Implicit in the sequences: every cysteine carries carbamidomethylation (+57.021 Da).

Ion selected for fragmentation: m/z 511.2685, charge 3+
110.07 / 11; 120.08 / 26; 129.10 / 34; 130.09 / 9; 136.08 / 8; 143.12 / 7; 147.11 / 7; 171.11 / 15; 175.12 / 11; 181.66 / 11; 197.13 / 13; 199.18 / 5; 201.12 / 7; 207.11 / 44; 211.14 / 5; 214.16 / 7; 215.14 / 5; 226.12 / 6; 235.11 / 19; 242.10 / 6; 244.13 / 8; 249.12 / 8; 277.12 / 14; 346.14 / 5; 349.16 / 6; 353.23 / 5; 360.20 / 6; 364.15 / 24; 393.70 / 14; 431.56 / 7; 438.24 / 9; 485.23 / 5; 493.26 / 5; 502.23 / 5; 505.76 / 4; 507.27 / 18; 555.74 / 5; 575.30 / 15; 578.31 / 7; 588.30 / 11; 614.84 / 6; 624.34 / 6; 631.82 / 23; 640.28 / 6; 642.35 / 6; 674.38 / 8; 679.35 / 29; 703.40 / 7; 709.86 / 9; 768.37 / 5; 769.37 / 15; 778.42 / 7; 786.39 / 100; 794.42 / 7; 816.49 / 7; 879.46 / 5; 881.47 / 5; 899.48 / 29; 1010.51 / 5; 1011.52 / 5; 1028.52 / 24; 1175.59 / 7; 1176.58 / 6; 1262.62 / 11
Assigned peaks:
mz,ion
110.07,imm. H
120.08,imm. F
129.10,y1-H2O+
130.09,y1-NH3+
136.08,imm. Y
143.12,a2+
147.11,y1+
171.11,b2+
207.11,internal SF-CO
211.14,internal LP
226.12,internal GVS-H2O
235.11,internal SF
244.13,internal GVS
249.12,internal FE-CO
277.12,internal FE
346.14,internal SFE-H2O
349.16,internal PNH
364.15,internal SFE
393.70,y6++
438.24,y3+
505.76,y8-H2O++
575.30,y4+
588.30,y9++
631.82,y10++
640.28,internal PNHYQ
709.86,y12++
769.37,y6-NH3+
786.39,y6+
899.48,y7+
1010.51,y8-H2O+
1011.52,y8-H2O+ 13C
1028.52,y8+
1175.59,y9+
1262.62,y10+
Proposed sequence: IGVSFELPNHYQK
Conf.: 99%
Chemical formula: C71H106N18O20; Theoretical neutral mass: 1530.7831 Da; Explained intensity: 70%; Backbone bonds with an ion: 10 of 12; Organism: Mycobacterium tuberculosis

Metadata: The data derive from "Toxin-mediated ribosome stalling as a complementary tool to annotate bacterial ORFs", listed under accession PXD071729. The sample was taken from Mycobacterium tuberculosis H37Rv. Protease used: trypsin. Acquired on Orbitrap Eclipse.